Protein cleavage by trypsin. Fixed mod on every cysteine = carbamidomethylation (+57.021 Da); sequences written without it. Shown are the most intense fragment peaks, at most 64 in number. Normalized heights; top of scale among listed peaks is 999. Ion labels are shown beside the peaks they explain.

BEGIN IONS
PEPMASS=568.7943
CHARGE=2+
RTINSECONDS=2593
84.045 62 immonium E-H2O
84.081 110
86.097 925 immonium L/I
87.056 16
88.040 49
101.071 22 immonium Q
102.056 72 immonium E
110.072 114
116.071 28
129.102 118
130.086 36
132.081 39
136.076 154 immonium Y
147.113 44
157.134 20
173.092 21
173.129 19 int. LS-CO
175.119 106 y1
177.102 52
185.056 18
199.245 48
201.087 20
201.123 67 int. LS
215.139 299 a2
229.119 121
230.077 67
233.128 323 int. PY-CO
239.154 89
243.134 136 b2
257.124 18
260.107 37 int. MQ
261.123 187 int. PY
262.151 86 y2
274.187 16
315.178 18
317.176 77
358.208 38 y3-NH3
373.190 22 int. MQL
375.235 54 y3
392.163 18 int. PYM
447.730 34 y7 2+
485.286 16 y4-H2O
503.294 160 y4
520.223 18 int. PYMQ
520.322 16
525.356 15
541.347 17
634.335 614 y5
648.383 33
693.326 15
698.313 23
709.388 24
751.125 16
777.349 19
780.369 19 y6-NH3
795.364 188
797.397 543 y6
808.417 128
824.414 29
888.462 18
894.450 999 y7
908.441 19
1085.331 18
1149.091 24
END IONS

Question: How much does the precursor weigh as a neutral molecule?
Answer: The expression (m/z − 1.00728) × 2 evaluates to 1135.574 Da.

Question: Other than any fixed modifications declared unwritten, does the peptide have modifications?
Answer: Negative.

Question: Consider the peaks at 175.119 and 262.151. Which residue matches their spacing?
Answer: The spacing comes out at 87.032. That corresponds to serine (S), residue mass 87.032.

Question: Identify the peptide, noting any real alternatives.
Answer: IEPYMQLSR
How sure: secure, 99%

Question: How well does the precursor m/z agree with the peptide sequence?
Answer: The mass error is +3.9 ppm, as the calculated m/z is 568.7921.

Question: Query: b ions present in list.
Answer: b2.